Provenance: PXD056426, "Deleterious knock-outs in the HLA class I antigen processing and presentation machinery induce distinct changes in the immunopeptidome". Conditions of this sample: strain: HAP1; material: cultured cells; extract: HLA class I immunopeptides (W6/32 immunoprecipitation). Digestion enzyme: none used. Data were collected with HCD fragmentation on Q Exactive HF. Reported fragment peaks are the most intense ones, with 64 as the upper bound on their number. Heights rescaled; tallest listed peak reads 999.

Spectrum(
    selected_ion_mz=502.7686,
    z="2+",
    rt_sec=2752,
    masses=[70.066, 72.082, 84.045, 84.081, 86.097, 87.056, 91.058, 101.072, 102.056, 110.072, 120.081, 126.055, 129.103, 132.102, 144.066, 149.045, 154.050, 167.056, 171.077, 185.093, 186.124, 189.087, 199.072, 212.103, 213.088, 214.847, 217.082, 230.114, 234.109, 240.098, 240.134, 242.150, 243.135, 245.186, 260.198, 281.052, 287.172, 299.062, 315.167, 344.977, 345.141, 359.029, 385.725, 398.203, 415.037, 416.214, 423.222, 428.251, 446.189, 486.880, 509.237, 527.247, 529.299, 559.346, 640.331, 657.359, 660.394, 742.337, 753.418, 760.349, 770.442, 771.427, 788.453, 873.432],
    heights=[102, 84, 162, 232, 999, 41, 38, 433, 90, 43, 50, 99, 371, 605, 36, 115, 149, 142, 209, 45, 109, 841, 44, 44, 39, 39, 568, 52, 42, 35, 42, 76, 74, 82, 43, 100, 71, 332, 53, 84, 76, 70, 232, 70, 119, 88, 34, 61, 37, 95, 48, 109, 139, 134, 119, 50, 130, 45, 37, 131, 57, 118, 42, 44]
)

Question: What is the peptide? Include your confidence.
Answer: SEQTGKELL
Confidence: near certain, 99%

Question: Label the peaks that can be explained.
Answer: 84.045 is imm. E-H2O | 84.081 is imm. K-NH3 | 86.097 is imm. L/I | 101.072 is imm. Q | 102.056 is imm. E | 132.102 is y1+ | 186.124 is int GK | 189.087 is a2+ | 199.072 is b2-H2O+ | 212.103 is int QT-H2O | 217.082 is b2+ | 230.114 is int QT | 243.135 is int EL | 245.186 is y2+ | 287.172 is int TGK | 315.167 is int GKE | 345.141 is b3+ | 385.725 is y7-H2O++ | 416.214 is int TGKE | 428.251 is int GKEL | 446.189 is b4+ | 559.346 is y5+ | 660.394 is y6+ | 742.337 is b7-H2O+ | 760.349 is b7+ | 770.442 is y7-H2O+ | 771.427 is y7-NH3+ | 788.453 is y7+ | 873.432 is b8+